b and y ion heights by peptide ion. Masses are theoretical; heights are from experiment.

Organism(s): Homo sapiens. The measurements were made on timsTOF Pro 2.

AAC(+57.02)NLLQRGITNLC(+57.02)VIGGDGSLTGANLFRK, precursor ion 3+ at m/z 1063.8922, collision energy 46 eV
450.282 / 55 <y_3>
492.756 / 83 <b_9++>
582.330 / 67 <y_11++>
656.843 / 69 <b_12++>
696.865 / 35 <y_14++>
713.385 / 100 <b_13++>
753.407 / 69 <y_15++>
793.401 / 49 <b_14++>
802.941 / 37 <y_16++>
805.468 / 45 <y_7>
842.935 / 60 <b_15++>
882.957 / 44 <y_17++>
906.516 / 72 <y_8>
927.483 / 26 <b_8>
927.987 / 71 <b_17++>
1019.600 / 59 <y_9>
1042.522 / 44 <b_20++>
1097.588 / 35 <b_10>
1142.580 / 44 <b_22++>
1198.636 / 26 <b_11>
1257.134 / 51 <b_25++>
1312.679 / 29 <b_12>
1392.723 / 42 <y_14>
1505.807 / 15 <y_15>

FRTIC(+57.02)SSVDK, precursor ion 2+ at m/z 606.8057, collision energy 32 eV
262.140 / 56 <y_2>
361.208 / 32 <y_3>
405.224 / 10 <b_3>
448.240 / 26 <y_4>
518.309 / 62 <b_4>
535.272 / 54 <y_5>
678.339 / 18 <b_5>
695.303 / 14 <y_6>
765.371 / 43 <b_6>
808.387 / 29 <y_7>
852.403 / 43 <b_7>
909.435 / 24 <y_8>
951.472 / 100 <b_8>
1065.536 / 26 <y_9>
1066.499 / 28 <b_9>

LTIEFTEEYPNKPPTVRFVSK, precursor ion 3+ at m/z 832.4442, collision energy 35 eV
215.139 / 62 <b_2>
328.223 / 23 <b_3>
457.266 / 34 <b_4>
515.806 / 53 <y_9++>
604.334 / 37 <b_5>
636.383 / 26 <y_5>
685.401 / 52 <y_12++>
705.382 / 27 <b_6>
733.364 / 4 <b_12++>
766.933 / 46 <y_13++>
831.454 / 51 <y_14++>
834.424 / 58 <b_7>
895.975 / 49 <y_15++>
933.552 / 28 <y_8>
946.499 / 19 <y_16++>
963.467 / 31 <b_8>
1020.033 / 100 <y_17++>
1030.604 / 45 <y_9>
1084.555 / 94 <y_18++>
1126.530 / 35 <b_9>
1141.097 / 52 <y_19++>
1191.621 / 41 <y_20++>

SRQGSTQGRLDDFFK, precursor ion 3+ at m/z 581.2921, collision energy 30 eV
244.140 / 3 <b_2>
294.181 / 11 <y_2>
429.220 / 4 <b_4>
441.250 / 23 <y_3>
479.744 / 6 <b_9++>
499.259 / 4 <y_8++>
516.253 / 5 <b_5>
536.286 / 6 <b_10++>
556.277 / 11 <y_4>
563.288 / 5 <y_9++>
593.800 / 13 <b_11++>
613.812 / 5 <y_10++>
617.300 / 4 <b_6>
651.313 / 100 <b_12++>
657.328 / 10 <y_11++>
671.304 / 4 <y_5>
685.839 / 8 <y_12++>
724.847 / 70 <b_13++>
745.359 / 6 <b_7>
749.868 / 12 <y_13++>
784.388 / 50 <y_6>
798.382 / 65 <b_14++>
802.380 / 5 <b_8>
940.489 / 4 <y_7>
997.510 / 5 <y_8>
1125.569 / 4 <y_9>
1226.616 / 4 <y_10>
1370.670 / 4 <y_12>

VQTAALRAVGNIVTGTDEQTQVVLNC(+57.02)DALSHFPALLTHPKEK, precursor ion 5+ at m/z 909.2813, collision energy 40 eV
228.134 / 23 <b_2>
329.182 / 64 <b_3>
455.777 / 53 <b_9++>
471.256 / 71 <b_5>
501.303 / 58 <y_4>
541.309 / 81 <b_11++>
567.338 / 35 <y_10++>
584.340 / 67 <b_6>
597.851 / 68 <b_12++>
638.362 / 100 <y_5>
640.872 / 59 <y_11++>
697.909 / 66 <b_14++>
709.401 / 58 <y_12++>
740.441 / 35 <b_7>
752.917 / 59 <y_13++>
776.944 / 33 <b_16++>
809.459 / 33 <y_14++>
811.478 / 40 <b_8>
834.457 / 25 <b_17++>
844.978 / 84 <y_15++>
898.979 / 42 <b_18++>
910.547 / 23 <b_9>
963.008 / 54 <b_19++>
965.578 / 46 <y_8>
967.568 / 31 <b_10>
982.507 / 33 <y_17++>
1013.532 / 62 <b_20++>
1036.615 / 30 <y_9>
1039.528 / 55 <y_18++>
1077.561 / 62 <b_21++>
1081.611 / 51 <b_11>
1096.070 / 59 <y_19++>
1127.095 / 42 <b_22++>
1133.668 / 31 <y_10>
1145.604 / 89 <y_20++>
1176.630 / 34 <b_23++>
1194.695 / 24 <b_12>
1195.138 / 85 <y_21++>
1259.168 / 30 <y_22++>
1293.764 / 13 <b_13>
1309.692 / 19 <y_23++>
1394.811 / 12 <b_14>
1519.782 / 52 <b_29++>

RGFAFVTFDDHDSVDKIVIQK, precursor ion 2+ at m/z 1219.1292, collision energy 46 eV
728.503 / 100 <y_6>
1029.630 / 24 <y_9>
1041.515 / 52 <b_9>
1156.542 / 50 <b_10>
1594.729 / 47 <b_14>

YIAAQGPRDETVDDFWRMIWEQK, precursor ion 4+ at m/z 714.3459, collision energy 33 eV
275.171 / 76 <y_2>
277.155 / 70 <b_2>
348.192 / 51 <b_3>
547.287 / 73 <b_5>
590.293 / 100 <y_4>
662.337 / 67 <y_9++>
719.850 / 62 <y_10++>
777.364 / 72 <y_11++>
826.898 / 53 <y_12++>
877.422 / 52 <y_13++>
972.490 / 8 <b_9>
1154.544 / 46 <y_18++>
1176.598 / 34 <y_8>
1218.574 / 42 <y_19++>

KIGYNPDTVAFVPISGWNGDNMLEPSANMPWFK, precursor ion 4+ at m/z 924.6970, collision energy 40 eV
242.186 / 33 <b_2>
294.181 / 28 <y_2>
462.271 / 22 <b_4>
480.261 / 31 <y_3>
494.759 / 27 <b_9++>
530.277 / 100 <b_10++>
539.263 / 46 <y_9++>
576.314 / 26 <b_5>
577.313 / 20 <y_4>
603.784 / 29 <y_10++>
603.811 / 40 <b_11++>
653.346 / 62 <b_12++>
660.326 / 33 <y_11++>
701.872 / 38 <b_13++>
708.354 / 8 <y_5>
788.394 / 6 <b_7>
801.930 / 29 <b_15++>
822.397 / 28 <y_6>
889.441 / 13 <b_8>
893.434 / 16 <y_7>
923.480 / 25 <b_17++>
980.466 / 26 <y_8>
980.502 / 10 <b_18++>
988.510 / 18 <b_9>
1018.953 / 37 <y_17++>
1059.547 / 13 <b_10>
1066.526 / 14 <b_20++>
1077.519 / 72 <y_9>
1090.980 / 10 <y_19++>
1123.547 / 26 <b_21++>
1189.068 / 29 <b_22++>
1196.048 / 45 <y_21++>
1206.561 / 19 <y_10>
1206.615 / 13 <b_11>
1305.684 / 21 <b_12>
1310.131 / 27 <b_24++>
1319.645 / 12 <y_11>